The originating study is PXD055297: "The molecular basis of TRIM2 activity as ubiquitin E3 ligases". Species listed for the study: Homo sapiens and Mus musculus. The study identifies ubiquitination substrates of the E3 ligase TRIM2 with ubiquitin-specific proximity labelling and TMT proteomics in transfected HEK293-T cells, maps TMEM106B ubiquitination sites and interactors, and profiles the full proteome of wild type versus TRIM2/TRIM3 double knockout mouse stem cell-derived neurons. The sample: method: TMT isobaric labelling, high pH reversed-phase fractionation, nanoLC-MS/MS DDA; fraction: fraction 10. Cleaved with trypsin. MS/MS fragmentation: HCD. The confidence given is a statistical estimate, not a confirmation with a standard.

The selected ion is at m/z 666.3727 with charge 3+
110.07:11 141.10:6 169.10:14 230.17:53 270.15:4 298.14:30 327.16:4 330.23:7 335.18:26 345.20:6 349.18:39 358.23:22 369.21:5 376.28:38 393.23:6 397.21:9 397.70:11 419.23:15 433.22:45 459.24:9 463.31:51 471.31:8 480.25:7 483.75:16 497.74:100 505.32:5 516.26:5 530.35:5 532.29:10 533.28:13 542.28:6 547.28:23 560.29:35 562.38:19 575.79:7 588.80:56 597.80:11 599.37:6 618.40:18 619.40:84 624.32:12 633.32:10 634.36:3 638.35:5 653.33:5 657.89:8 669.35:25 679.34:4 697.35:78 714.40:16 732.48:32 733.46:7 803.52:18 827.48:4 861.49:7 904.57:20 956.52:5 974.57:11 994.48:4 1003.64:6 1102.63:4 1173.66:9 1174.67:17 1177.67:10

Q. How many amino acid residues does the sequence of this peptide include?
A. 15 amino acid residues.

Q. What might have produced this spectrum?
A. [TMT6plex]-DNTHPAEVTALGVSK[TMT6plex], 0.99

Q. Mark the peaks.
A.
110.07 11 imm H
141.10 6 PA-CO internal
169.10 14 PA internal
230.17 53 cleaved tag
270.15 4 unassigned
298.14 30 PAE internal
327.16 4 unassigned
330.23 7 unassigned
335.18 26 unassigned
345.20 6 b1
349.18 39 b4^2
358.23 22 y5-NH3^2
369.21 5 unassigned
376.28 38 y1
393.23 6 unassigned
397.21 9 PAEV internal
397.70 11 b5^2
419.23 15 unassigned
433.22 45 b6^2
459.24 9 b2
463.31 51 y2
471.31 8 unassigned
480.25 7 unassigned
483.75 16 unassigned
497.74 100 b7^2
505.32 5 unassigned
516.26 5 unassigned
530.35 5 unassigned
532.29 10 a3
533.28 13 unassigned
542.28 6 b3-H2O
547.28 23 b8^2
560.29 35 b3
562.38 19 y3
575.79 7 unassigned
588.80 56 b9-H2O^2
597.80 11 b9^2
599.37 6 unassigned
618.40 18 unassigned
619.40 84 y4
624.32 12 b10-H2O^2
633.32 10 b10^2
634.36 3 unassigned
638.35 5 unassigned
653.33 5 unassigned
657.89 8 unassigned
669.35 25 a4
679.34 4 b4-H2O
697.35 78 b4
714.40 16 unassigned
732.48 32 y5
733.46 7 unassigned
803.52 18 y6
827.48 4 unassigned
861.49 7 unassigned
904.57 20 y7
956.52 5 unassigned
974.57 11 unassigned
994.48 4 b7
1003.64 6 y8
1102.63 4 unassigned
1173.66 9 unassigned
1174.67 17 unassigned
1177.67 10 unassigned
Probably mixed in: [TMT6plex]-NQELLEK[TMT6plex]/2 at m/z 666.40, with 505.32 (y2), 618.40 (y3), 714.40 (b4), 827.48 (b5), 956.52 (b6)